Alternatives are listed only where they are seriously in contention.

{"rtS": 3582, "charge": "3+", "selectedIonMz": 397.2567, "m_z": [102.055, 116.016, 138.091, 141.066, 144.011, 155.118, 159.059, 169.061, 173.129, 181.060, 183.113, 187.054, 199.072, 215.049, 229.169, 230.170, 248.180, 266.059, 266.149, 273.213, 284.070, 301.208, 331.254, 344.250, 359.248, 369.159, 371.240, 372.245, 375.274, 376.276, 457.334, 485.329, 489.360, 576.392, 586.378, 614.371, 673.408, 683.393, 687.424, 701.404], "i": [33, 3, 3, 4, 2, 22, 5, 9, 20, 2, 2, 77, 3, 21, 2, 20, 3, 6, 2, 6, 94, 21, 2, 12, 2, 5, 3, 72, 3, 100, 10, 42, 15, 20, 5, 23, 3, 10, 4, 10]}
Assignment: [+229.1629]-AAIESIK[+229.1629]
Certainty: 99%
Formula: C48[13C]8H98N10[15N]2O15; Monoisotopic mass: 1188.7484 Da; Matched intensity: 58%; Neutral mass: 1188.748 Da; Residues the ladder does not order: none
Labelled peaks:
376.28 → y1
372.25 → b2
485.33 → b3
102.06 → E immonium
614.37 → b4
301.21 → b1
230.17 → whole tag
576.39 → y3
489.36 → y2
344.25 → a2
457.33 → a3
701.40 → b5
683.39 → b5-H2O
273.21 → a1
586.38 → a4
687.42 → y4-H2O
673.41 → a5
359.25 → y1-NH3

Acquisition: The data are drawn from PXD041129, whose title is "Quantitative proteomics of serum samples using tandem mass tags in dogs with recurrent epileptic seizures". The sample under study is from Canis lupus. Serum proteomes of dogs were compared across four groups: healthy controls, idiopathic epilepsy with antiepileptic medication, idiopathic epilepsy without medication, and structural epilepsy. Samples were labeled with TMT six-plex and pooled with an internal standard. Experimental condition: material: serum. The proteins had been digested by trypsin. Run on Q Exactive.